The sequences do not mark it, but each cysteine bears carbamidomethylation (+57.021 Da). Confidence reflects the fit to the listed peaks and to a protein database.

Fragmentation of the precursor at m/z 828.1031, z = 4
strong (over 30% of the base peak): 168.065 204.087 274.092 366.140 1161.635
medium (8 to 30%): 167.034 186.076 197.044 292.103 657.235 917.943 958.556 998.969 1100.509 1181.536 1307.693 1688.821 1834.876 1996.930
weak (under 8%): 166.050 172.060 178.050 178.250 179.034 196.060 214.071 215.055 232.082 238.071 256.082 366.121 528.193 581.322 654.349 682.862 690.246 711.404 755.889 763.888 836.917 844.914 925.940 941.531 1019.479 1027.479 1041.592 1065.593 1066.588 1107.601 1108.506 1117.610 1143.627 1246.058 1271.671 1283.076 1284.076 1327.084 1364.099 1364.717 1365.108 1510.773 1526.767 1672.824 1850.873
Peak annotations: -
Peptide call: no reliable match

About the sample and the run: organism=Homo sapiens. Digestion was done with trypsin. Instrument: Orbitrap Fusion Lumos, HCD.